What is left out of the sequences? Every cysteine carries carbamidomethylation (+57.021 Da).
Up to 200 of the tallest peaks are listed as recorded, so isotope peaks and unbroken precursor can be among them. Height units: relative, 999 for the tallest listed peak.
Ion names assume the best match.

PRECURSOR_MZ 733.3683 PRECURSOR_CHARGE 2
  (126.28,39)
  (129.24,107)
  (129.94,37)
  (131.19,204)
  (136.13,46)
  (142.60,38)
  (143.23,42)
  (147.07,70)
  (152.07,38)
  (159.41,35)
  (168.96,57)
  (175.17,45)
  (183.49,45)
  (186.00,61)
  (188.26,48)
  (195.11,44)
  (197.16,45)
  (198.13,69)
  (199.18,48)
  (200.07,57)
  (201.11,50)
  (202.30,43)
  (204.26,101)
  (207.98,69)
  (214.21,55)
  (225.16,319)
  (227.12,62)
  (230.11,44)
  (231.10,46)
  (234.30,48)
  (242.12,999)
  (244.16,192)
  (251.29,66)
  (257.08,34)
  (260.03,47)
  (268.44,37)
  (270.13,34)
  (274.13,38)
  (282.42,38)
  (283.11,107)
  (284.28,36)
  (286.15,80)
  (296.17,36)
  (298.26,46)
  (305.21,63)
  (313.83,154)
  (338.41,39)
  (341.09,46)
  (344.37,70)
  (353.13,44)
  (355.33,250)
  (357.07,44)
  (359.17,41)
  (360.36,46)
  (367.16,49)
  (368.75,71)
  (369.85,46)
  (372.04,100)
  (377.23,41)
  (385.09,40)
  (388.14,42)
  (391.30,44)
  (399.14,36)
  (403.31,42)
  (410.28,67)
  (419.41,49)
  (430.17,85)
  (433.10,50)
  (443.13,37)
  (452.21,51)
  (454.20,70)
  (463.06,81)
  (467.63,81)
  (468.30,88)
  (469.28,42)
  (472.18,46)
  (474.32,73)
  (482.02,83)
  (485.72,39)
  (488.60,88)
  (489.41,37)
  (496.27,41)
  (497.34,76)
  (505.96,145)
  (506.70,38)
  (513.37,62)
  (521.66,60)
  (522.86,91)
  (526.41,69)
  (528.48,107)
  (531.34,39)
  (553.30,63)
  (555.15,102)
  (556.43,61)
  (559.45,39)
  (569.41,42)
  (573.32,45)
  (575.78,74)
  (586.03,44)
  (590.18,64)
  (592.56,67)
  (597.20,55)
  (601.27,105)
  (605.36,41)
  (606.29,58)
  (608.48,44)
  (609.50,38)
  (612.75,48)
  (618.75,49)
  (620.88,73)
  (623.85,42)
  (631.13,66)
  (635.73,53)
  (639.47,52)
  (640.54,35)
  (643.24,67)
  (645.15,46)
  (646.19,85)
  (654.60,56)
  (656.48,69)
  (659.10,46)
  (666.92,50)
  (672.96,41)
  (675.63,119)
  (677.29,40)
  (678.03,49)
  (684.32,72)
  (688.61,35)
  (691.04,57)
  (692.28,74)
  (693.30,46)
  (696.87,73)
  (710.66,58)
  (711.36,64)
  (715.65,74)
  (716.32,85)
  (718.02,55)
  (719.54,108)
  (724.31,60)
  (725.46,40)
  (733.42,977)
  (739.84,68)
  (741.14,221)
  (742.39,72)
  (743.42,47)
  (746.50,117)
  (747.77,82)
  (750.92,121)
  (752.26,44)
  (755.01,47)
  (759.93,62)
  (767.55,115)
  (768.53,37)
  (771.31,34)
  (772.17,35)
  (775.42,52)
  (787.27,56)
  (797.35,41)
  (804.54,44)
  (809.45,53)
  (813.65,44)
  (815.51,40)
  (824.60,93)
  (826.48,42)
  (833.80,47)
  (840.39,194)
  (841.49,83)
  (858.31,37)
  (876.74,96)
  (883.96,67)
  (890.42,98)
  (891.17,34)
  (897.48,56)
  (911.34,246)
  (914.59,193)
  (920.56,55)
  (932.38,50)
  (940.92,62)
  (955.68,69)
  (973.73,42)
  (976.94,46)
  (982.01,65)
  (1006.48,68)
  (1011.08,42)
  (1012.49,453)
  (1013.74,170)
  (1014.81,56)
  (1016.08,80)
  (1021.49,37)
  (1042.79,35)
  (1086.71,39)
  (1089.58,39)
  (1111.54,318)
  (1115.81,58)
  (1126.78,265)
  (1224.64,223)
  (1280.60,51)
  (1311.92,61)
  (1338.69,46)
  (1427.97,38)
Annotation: 147.07 y1 +K; 244.16 y2 +P; 468.30 y4 +GS[Phospho]; 555.15 y5 +S; 741.14 y7 +DA; 911.34 y9 +AV; 1012.49 y10 +T; 1111.54 y11 +V; 1224.64 y12 +I; 242.12 b2 +IQ; 355.33 b3 +I; 454.20 b4 +V; 129.24 y1-H2O; 643.24 y7-H3PO4; 742.39 y8-H3PO4; 914.59 y10-H3PO4; 1126.78 y12-H3PO4; 225.16 b2-NH3; 214.21 a2; 840.39 y8 or b8
Best match: IQIVTAVDASGS[Phospho]PK [more likely than not, 70%]; alternatively IQIVTAVDAS[Phospho]GSPK [less likely, 30%]
Localization is not certain.
Protein's organism: Homo sapiens

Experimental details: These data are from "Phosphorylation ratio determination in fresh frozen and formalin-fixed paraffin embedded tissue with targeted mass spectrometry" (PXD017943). The sample derives from Homo sapiens. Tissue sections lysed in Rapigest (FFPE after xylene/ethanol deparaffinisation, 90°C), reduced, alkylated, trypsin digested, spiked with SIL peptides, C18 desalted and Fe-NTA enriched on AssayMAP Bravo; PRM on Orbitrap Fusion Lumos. Recorded for this sample: material: fresh frozen brain tissue; clinical group: glioblastoma multiforme. MS/MS acquired on Orbitrap Fusion Lumos. Expect fragment mass errors of up to 0.5 m/z.